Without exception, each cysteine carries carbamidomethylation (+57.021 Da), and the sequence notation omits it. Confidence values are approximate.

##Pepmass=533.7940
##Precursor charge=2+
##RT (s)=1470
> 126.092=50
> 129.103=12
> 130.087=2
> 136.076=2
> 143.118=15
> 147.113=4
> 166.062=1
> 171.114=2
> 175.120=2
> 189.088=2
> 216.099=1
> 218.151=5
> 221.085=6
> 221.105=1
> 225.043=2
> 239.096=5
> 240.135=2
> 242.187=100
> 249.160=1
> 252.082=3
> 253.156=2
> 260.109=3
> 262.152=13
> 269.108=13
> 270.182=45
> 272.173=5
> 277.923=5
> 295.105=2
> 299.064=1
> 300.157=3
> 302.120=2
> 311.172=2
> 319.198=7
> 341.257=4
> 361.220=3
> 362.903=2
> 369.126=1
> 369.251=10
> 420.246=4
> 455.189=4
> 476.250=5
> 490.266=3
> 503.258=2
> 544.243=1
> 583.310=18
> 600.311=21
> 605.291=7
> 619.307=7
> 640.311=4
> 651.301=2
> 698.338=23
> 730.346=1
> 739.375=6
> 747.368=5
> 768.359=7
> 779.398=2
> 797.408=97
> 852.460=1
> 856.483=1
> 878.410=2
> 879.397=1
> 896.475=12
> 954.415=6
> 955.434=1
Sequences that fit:
- [Acetyl]-KVVDYTTAK (70%)
- K[Acetyl]VVDYTTAK (25%)
The doubt is over which residue is modified.
Protein match: Ras-related protein Rab-1A (RAB1A, P62820)
Neutral mass: 1065.573 Da
Peak labels, taking the likeliest candidate:
  129.103 y1-H2O
  130.087 y1-NH3
  136.076 imm. Y
  143.118 a1
  147.113 y1
  171.114 b1
  218.151 y2
  242.187 a2
  253.156 b2-NH3
  270.182 b2
  319.198 y3
  341.257 a3
  369.251 b3
  420.246 y4
  583.310 y5
  698.338 y6
  779.398 y7-H2O
  797.408 y7
  896.475 y8

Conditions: The biological source of the sample is Homo sapiens. Cleaved with trypsin. Fragmentation type: HCD.